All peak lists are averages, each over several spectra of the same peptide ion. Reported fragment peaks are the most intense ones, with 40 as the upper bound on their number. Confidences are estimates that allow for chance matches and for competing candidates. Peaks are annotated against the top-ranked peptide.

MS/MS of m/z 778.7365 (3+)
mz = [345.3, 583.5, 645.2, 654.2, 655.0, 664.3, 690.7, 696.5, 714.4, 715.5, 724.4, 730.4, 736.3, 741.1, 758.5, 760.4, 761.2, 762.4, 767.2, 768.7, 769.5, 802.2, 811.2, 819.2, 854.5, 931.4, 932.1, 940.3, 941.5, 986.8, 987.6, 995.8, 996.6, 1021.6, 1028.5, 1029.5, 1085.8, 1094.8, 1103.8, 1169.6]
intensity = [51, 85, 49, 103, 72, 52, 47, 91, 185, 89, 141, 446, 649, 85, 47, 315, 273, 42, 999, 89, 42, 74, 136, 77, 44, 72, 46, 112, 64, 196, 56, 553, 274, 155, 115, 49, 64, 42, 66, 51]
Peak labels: y3+ +PTK = 345.3; y7+ = 854.5; y9+ +WE = 1169.6; y10++ +H = 654.2; y13++ +NSI = 811.2; b6+ = 714.4; b9+ +NSI = 1028.5; b10++ +H = 583.5; b12++ +WE = 741.1; b13++ +R = 819.2; b15++ +PQ = 931.4; b16++ +K = 995.8; b18+++ +PT = 730.4; b17+++ or b6-H2O+ = 696.5; b6+ isotope = 715.5; b9+ isotope = 1029.5
Possible identities: {"EAIREDNSIHWERPQKPTK": 0.90}
Calculated monoisotopic mass: 2333.1876 Da | Protein: Murinoglobulin-1 (Mug1, Q03626) | Protein positions: 1186-1204 | Species: Rattus norvegicus | Order not shown by the fragments: E1-D6, N7-I9, W11-E12, P14-Q15, P17-T18

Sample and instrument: Derived from Rattus norvegicus. Precursors were fragmented using CID. The fragment scans are low resolution (about ±0.5 m/z).